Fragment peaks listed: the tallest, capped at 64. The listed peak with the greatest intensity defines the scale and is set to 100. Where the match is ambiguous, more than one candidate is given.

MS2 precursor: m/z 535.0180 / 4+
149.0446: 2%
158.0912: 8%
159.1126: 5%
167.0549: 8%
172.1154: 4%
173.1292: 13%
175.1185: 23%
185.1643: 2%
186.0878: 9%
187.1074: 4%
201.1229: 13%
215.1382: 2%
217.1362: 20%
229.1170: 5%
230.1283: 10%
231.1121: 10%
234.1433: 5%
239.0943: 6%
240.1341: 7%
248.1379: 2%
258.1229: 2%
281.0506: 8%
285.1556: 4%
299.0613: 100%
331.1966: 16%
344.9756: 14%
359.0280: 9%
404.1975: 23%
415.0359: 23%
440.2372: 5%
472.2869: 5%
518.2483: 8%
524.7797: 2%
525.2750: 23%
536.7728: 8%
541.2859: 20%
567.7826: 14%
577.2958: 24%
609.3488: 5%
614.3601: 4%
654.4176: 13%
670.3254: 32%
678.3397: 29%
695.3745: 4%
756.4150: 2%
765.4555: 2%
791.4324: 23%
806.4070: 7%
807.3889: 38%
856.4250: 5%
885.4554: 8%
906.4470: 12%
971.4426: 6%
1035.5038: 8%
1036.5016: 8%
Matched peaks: 175.1185 (y1+ +R), 440.2372 (y3+ +HQ), 541.2859 (y4+ +T), 670.3254 (y5+ +E), 807.3889 (y6+ +H), 404.1975 (y6++), 906.4470 (y7+ +V), 1035.5038 (y8+ +E), 518.2483 (y8++), 567.7826 (y9++ +V), 158.0912 (y1-NH3+), 240.1341 (b2-H2O+), 1036.5016 (y8+ isotope)
Plausible peptides:
- EKESELSSLVEVHETHQR: 0.90
Monoisotopic mass: 2136.0447 Da; Matched intensity: 30%; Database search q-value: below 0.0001; Residues whose order the peaks leave open: E1-L9, H16-Q17

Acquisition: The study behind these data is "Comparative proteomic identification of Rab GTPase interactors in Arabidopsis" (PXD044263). Source organism: Arabidopsis thaliana. Conditions of this sample: strain: Col-0; material: roots; treatment: naphthyl acetic acid; dose: 5 µM; time: 3 days after treatment (17 days growth); medium: 0.3x Murashige and Skoog, 1% sucrose, liquid; extract: anti-GFP co-immunoprecipitation of crosslinked microsomes. Enzyme: trypsin. The data come from Q Exactive.